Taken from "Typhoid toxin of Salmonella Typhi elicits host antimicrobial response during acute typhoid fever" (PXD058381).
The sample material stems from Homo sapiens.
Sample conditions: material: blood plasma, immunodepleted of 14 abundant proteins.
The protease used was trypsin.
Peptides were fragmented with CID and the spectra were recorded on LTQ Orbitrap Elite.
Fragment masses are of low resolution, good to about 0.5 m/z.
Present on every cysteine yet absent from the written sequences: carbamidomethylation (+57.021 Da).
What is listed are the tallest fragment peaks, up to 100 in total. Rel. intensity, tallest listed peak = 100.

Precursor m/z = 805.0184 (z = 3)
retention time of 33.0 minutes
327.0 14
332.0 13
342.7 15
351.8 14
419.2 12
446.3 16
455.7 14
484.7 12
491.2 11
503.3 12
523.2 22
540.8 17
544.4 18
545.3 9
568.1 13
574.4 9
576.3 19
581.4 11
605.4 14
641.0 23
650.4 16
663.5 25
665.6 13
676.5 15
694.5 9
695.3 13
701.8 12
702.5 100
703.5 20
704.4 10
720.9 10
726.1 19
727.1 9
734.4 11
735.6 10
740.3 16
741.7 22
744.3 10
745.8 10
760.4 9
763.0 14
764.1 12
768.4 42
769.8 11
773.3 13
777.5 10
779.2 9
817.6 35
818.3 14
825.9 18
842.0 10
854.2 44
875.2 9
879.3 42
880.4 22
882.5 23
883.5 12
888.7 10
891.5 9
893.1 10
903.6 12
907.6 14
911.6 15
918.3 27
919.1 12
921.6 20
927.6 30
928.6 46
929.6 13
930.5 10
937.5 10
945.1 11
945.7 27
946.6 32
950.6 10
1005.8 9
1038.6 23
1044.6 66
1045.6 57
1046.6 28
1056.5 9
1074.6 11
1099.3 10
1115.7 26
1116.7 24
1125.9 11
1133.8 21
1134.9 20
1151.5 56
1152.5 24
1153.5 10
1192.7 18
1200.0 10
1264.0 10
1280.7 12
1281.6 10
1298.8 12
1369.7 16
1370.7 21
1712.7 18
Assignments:
605.4  y5
702.5  y6 +P
351.8  y6++
817.6  y7 +D
945.7  y8 +Q
1044.6  y9 +V
1115.7  y10 +A
768.4  y15++
854.2  y17++ +GD
918.3  y18++ +K
1099.3  y21++ +DSC
419.2  b4
879.3  b8
540.8  b11++ +SGG
1151.5  b12 +A
576.3  b12++
641.0  b13-H2O++
676.5  b14-H2O++
703.5  y6 iso1
880.4  b8 iso1
1152.5  b12 iso1
Best match: (fo)-GMDSCKGDSGGAFAVQDPNDKTK
Assignment confidence: good, 90%
Mods: formylation on the N-terminus | Elemental formula: C97H153N29O39S2 | Monoisotopic mass: 2412.0322 Da | Precursor error: +0.5 ppm | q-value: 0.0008 | Organism: Homo sapiens | Measured neutral mass: 2412.033 Da | Residues the ladder does not order: G1-M2, D3-S4, G7-D8, S9-G11, N19-K23